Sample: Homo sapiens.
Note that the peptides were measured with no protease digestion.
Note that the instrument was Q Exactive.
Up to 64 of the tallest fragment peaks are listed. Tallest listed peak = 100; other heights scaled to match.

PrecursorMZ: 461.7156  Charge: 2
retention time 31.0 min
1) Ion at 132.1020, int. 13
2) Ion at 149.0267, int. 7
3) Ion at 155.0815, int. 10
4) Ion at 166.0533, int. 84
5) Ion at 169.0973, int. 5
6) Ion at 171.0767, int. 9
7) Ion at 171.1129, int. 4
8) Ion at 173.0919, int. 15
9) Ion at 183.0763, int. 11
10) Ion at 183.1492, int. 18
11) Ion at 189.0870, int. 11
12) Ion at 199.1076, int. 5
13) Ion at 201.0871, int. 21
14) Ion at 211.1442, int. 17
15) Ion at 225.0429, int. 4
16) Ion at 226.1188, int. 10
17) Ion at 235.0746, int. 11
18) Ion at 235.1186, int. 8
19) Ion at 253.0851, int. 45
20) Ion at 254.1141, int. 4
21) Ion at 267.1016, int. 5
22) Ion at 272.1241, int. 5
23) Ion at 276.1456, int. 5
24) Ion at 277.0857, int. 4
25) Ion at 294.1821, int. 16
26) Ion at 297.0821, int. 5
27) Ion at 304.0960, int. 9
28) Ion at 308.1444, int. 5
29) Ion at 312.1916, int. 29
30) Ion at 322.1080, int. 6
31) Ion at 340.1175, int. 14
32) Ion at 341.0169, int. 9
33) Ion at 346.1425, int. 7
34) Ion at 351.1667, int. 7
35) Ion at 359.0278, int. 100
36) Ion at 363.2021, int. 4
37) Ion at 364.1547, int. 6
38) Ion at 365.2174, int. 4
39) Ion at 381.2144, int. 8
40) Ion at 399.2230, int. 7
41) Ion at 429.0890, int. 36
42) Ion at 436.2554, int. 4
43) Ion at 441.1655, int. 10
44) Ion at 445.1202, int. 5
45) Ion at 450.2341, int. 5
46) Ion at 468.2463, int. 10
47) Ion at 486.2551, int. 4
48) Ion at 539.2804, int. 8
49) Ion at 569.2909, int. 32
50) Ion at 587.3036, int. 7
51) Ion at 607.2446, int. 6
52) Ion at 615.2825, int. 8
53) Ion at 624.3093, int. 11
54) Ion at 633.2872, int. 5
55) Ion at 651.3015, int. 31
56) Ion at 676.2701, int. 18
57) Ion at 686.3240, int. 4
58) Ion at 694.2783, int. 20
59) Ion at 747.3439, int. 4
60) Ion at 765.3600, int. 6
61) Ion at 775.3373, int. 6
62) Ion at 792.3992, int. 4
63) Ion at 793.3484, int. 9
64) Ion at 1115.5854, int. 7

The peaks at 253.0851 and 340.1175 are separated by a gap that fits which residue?
They sit 87.0324 apart, and that matches serine (S) (residue mass 87.0320).

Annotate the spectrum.
166.0533 y1; 253.0851 y2; 340.1175 y3; 441.1655 y4; 651.3015 y6; 201.0871 b2; 272.1241 b3; 189.0870 y2-CH4SO; 235.0746 y2-H2O; 322.1080 y3-H2O; 587.3036 y6-CH4SO; 633.2872 y6-H2O; 183.0763 b2-H2O; 254.1141 b3-H2O; 351.1667 b4-H2O; 173.0919 a2; 294.1821 internal PLT-H2O; 312.1916 internal PLT; 399.2230 internal PLTS; 486.2551 internal PLTSS

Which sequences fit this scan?
1) EAAPLTSSM[+15.9949] (prob. 99%)

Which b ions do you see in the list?
b2 and b3.